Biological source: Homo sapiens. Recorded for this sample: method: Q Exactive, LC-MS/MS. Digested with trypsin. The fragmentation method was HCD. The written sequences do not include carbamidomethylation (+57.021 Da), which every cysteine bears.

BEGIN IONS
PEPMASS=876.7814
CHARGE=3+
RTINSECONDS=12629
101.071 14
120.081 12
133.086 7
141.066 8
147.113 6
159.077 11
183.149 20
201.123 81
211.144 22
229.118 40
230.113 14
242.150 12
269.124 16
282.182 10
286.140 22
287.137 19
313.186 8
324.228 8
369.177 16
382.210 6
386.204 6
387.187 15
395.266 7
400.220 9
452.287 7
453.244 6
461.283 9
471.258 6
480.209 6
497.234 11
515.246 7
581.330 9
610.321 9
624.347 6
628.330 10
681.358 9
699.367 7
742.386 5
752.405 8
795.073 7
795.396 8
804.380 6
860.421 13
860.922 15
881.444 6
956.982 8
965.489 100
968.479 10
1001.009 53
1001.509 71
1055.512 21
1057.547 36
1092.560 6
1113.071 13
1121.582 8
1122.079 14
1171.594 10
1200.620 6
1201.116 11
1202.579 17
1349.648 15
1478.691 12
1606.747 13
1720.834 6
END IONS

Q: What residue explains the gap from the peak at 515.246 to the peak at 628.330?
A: The gap comes to 113.084. The residue that fits is leucine or isoleucine (L/I), residue mass 113.084.

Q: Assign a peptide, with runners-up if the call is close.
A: {"DLGTQLAPIIQEFFSSEQYRTGK": "secure"}

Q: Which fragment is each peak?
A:
* 965.489 = y16++
* 201.123 = a2+
* 1001.509 = y17++ iso1
* 1001.009 = y17++
* 229.118 = b2+
* 1057.547 = y18++
* 211.144 = int PI
* 286.140 = b3+
* 1055.512 = y9+
* 183.149 = int PI-CO
* 287.137 = int GTQ
* 1202.579 = y10+
* 269.124 = int GTQ-H2O
* 369.177 = b4-H2O+
* 387.187 = b4+
* 1349.648 = y11+
* 860.922 = y14++ iso1
* 1122.079 = y19++ iso1
* 230.113 = int TQ
* 101.071 = immonium Q
* 860.421 = y14++
* 1113.071 = y19-NH3++
* 1606.747 = y13+
* 120.081 = immonium F
* 242.150 = int QL
* 1478.691 = y12+
* 497.234 = b5-H2O+
* 159.077 = int GT
* 1201.116 = y21++ iso1
* 628.330 = b6+
* 282.182 = int LAP
* 968.479 = y8+
* 610.321 = b6-H2O+
* 681.358 = b7-H2O+
* 581.330 = int PIIQE
* 400.220 = int LGTQ
* 461.283 = y4+
* 1121.582 = y19++
* 324.228 = int PII
* 752.405 = y6+
* 313.186 = int QLA
* 141.066 = int GT-H2O
* 956.982 = y16-NH3++
* 515.246 = b5+
* 452.287 = int PIIQ
* 699.367 = b7+
* 395.266 = int LAPI
* 147.113 = y1+
* 624.347 = y5+
* 881.444 = y7+
* 1200.620 = y21++

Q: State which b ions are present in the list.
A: b2, b3, b4, b5, b6 and b7.